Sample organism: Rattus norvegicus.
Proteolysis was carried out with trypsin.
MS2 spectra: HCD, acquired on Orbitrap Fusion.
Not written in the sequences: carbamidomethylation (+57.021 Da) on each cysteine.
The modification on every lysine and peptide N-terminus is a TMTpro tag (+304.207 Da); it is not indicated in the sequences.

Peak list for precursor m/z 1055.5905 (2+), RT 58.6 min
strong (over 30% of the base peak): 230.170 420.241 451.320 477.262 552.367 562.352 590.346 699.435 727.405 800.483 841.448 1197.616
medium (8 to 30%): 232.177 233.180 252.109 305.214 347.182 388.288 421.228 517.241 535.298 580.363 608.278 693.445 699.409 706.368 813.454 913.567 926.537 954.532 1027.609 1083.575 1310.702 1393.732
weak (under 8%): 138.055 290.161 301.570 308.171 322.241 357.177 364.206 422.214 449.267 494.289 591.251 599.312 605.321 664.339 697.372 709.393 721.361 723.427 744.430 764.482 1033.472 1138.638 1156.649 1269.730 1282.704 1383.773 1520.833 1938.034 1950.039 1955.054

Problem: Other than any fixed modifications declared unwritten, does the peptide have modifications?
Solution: The answer is no.

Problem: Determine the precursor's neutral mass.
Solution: The expression (m/z − 1.00728) × 2 evaluates to 2109.166 Da.

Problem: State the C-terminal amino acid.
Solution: It is lysine (K).

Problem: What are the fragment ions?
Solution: 451.320 is y1; 552.367 is y2; 699.435 is y3; 800.483 is y4; 913.567 is y5; 1027.609 is y6; 1156.649 is y7; 1269.730 is y8; 1383.773 is y9; 1520.833 is y10; 420.241 is b1; 477.262 is b2; 590.346 is b3; 727.405 is b4; 841.448 is b5; 954.532 is b6; 1083.575 is b7; 1197.616 is b8; 599.312 is b8++; 1310.702 is b9; 1138.638 is y7-H2O; 709.393 is b4-H2O; 1393.732 is b10-H2O; 697.372 is b10-H2O++; 449.267 is a2; 562.352 is a3; 699.409 is a4; 813.454 is a5; 926.537 is a6; 1282.704 is a9; 252.109 is internal HN; 308.171 is internal GIH; 357.177 is internal NLE; 422.214 is internal GIHN; 305.214 is tag ion

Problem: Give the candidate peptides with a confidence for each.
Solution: DGIHNLENITFTK
Confidence: 0.99

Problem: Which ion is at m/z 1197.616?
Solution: m/z 1197.616 = b8; the first 8 residues (DGIHNLEN), charge 1+.